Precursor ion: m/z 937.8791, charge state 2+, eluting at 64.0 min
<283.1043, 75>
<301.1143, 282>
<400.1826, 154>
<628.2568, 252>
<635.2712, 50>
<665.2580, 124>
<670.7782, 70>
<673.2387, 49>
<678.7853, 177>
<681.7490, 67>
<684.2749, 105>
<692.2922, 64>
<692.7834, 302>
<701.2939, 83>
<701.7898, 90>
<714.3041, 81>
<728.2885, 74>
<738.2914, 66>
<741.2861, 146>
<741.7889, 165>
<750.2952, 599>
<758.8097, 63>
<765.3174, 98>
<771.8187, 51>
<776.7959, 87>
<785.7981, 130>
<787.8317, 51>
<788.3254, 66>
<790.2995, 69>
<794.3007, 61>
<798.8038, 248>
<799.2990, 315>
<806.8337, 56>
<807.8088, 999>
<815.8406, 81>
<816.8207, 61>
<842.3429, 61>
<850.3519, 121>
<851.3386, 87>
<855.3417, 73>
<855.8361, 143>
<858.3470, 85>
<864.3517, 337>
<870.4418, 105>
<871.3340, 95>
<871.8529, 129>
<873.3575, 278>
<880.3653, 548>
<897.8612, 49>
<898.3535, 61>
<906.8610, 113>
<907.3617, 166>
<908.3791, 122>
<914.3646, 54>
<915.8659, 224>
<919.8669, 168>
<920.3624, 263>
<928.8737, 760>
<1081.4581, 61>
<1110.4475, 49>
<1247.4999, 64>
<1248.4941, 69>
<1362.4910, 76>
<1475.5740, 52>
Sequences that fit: {"DGQVINETSQHHDDLE with a potassium ion in place of a proton (+37.956 Da) (unlocalised)": "90%"}
Species: Homo sapiens | Measured neutral mass: 1873.744 Da
Ion assignments: 283.1043 -> b3-H2O, 301.1143 -> b3, 400.1826 -> b4, 628.2568 -> y5, 673.2387 -> y11-NH3 2+, 681.7490 -> y11 2+, 684.2749 -> b12-NH3 2+, 692.7834 -> b12 2+, 738.2914 -> y12 2+, 741.2861 -> b13-H2O 2+, 741.7889 -> b13-NH3 2+, 750.2952 -> b13 2+, 765.3174 -> y6, 787.8317 -> y13 2+, 794.3007 -> b7, 798.8038 -> b14-H2O 2+, 799.2990 -> b14-NH3 2+, 807.8088 -> b14 2+, 855.3417 -> b15-H2O 2+, 855.8361 -> b15-NH3 2+, 864.3517 -> b15 2+, 871.8529 -> y15-NH3 2+, 880.3653 -> y15 2+, 928.8737 -> p-H2O 2+, 1081.4581 -> y9, 1110.4475 -> b10, 1247.4999 -> b11, 1248.4941 -> b11 iso1, 1362.4910 -> y11, 1475.5740 -> y12

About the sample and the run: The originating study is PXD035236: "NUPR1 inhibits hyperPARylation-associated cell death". The sample was obtained from Homo sapiens. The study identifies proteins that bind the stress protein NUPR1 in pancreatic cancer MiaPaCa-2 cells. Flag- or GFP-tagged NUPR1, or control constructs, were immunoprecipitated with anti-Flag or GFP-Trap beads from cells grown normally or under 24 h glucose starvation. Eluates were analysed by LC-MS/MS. Proteins were proteolysed with trypsin. Which instrument and fragmentation? Q Exactive Plus and HCD.